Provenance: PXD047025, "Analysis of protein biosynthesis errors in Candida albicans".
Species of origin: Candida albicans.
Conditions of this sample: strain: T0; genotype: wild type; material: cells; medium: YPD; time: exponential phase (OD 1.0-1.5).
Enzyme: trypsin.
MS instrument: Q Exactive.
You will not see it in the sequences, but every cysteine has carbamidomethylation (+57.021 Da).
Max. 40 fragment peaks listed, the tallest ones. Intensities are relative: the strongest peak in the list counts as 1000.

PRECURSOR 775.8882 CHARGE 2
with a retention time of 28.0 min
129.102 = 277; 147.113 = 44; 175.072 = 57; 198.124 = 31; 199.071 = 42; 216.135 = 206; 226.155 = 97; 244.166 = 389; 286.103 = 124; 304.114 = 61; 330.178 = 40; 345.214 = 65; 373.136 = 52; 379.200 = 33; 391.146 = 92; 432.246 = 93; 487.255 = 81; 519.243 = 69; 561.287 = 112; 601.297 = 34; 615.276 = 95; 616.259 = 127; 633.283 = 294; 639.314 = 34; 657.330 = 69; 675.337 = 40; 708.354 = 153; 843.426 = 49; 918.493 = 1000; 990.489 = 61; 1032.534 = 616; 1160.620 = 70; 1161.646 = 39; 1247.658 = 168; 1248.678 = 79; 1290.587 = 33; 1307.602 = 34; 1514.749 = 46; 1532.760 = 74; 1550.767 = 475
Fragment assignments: y1-H2O = 129.102, y1 = 147.113, b2 = 175.072, int SK-H2O = 198.124, int SK = 216.135, y2-H2O = 226.155, y2 = 244.166, b3-H2O = 286.103, b3 = 304.114, int SKN = 330.178, y3 = 345.214, b4-H2O = 373.136, b4 = 391.146, y4 = 432.246, int PLFE = 487.255, b5 = 519.243, y5 = 561.287, b6-H2O = 615.276, b6-NH3 = 616.259, b6 = 633.283, int PLFEST = 675.337, y6 = 708.354, b8 = 843.426, y8 = 918.493, b9 = 990.489, y9 = 1032.534, y10 = 1160.620, y11 = 1247.658, b12-NH3 = 1290.587, b12 = 1307.602, prec = 1550.767
ID: SSESKNPLFESTPK (prob. 0.99)
PTMs: none | Chemical formula: C67H107N17O25 | Calculated monoisotopic mass: 1549.7624 Da | Share of listed intensity explained: 92% | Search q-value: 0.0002 | Taxon: Candida albicans | Order taken from the database: P7-L8